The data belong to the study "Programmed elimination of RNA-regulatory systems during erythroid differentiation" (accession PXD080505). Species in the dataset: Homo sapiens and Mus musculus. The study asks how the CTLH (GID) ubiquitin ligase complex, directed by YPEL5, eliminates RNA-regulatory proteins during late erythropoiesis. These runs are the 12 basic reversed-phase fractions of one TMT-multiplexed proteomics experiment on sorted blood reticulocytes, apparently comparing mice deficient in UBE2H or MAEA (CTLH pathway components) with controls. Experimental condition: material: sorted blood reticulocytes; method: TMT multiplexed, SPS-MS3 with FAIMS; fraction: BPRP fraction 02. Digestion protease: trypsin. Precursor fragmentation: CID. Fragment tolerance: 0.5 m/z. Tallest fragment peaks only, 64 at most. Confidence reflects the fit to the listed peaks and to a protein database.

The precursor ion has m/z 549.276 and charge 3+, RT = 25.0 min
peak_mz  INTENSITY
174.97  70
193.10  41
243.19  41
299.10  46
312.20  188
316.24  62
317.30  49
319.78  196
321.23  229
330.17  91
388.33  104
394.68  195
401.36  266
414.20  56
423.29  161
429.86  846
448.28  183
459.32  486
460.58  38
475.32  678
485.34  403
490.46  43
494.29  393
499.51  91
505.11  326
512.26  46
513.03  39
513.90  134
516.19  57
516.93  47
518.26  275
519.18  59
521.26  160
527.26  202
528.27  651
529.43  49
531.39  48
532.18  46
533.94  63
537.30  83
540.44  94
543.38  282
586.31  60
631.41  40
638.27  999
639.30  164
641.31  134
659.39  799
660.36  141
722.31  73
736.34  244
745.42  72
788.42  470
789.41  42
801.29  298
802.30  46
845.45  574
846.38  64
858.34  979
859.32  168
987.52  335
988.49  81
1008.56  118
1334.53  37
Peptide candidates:
- (tmt)-SAASIEGYYYHR, 0.99
Modified residues: a TMT 6/10/11-plex tag on the N-terminus
Chemical formula: C72[13C]4H109N18[15N]O22
Matched intensity: 84%
Bonds covered: 9 of 11
Order not shown by the fragments: S1-A2, S4-I5
What each peak is:
174.97,y1
312.20,y2
475.32,y3
638.27,y4
319.78,y4²⁺
801.29,y5
401.36,y5²⁺
858.34,y6
429.86,y6²⁺
987.52,y7
494.29,y7²⁺
388.33,b2
459.32,b3
659.39,b5
788.42,b6
394.68,b6²⁺
845.45,b7
423.29,b7²⁺
1008.56,b8
505.11,b8²⁺
586.31,b9²⁺
1334.53,b10
736.34,b11²⁺
485.34,y7-H2O²⁺
528.27,b4-H2O
641.31,b5-H2O
518.26,a4
631.41,a5
330.17,b5²⁺ or y7³⁺
543.38,precursor-H2O³⁺
529.43,b4-H2O M+1
639.30,y4 M+1
660.36,b5 M+1
789.41,b6 M+1
802.30,y5 M+1
846.38,b7 M+1
859.32,y6 M+1
988.49,y7 M+1